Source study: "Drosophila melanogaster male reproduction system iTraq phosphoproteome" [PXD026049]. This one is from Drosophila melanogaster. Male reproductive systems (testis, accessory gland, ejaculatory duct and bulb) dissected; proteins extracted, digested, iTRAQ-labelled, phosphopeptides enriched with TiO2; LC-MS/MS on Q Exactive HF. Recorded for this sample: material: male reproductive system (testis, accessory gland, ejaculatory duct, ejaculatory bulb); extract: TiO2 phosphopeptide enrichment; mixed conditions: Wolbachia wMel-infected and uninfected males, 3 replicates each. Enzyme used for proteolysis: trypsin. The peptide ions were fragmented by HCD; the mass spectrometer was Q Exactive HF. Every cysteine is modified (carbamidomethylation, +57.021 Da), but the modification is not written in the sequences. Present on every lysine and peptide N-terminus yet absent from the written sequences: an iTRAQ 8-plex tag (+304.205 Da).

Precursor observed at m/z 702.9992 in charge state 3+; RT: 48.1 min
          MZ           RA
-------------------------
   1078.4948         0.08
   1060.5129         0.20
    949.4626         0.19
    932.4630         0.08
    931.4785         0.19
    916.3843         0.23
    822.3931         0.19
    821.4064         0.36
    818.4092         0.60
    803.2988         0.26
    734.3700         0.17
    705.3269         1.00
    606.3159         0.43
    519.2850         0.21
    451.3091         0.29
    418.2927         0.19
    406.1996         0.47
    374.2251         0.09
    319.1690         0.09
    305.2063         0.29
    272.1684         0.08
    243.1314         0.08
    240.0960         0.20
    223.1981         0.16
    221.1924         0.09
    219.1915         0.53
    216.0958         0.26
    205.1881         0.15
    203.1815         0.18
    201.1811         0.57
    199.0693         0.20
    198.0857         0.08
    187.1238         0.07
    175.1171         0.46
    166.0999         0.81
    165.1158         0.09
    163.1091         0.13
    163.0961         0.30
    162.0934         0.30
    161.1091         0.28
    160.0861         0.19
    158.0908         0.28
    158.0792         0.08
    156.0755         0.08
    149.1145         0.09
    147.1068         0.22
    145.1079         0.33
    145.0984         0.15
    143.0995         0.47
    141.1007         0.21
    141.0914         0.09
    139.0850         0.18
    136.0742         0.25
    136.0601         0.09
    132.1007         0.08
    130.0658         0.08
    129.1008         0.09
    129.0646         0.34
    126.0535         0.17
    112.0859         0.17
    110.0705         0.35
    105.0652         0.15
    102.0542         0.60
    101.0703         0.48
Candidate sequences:
1) SS[+79.9663]EDLLEQSQSLSSGR, probability 55%
2) S[+79.9663]SEDLLEQSQSLSSGR, probability 45%
Too few site-determining ions to place the modification firmly.
Source protein: Scribble, isoform N (scrib, A0A0B4K6I1); Protein positions: 1997-2012; Observed mass: 2105.976 Da
Annotation, assuming the first: [(175.1171, "y1"), (319.1690, "y3"), (160.0861, "y3 2+"), (406.1996, "y4"), (519.2850, "y5"), (606.3159, "y6"), (734.3700, "y7"), (821.4064, "y8"), (949.4626, "y9"), (1078.4948, "y10"), (803.2988, "b4"), (916.3843, "b5"), (158.0908, "y1-NH3"), (705.3269, "b4-H3PO4"), (818.4092, "b5-H3PO4"), (931.4785, "b6-H3PO4"), (101.0703, "imm Q"), (102.0542, "imm E"), (112.0859, "imm R-NH3")]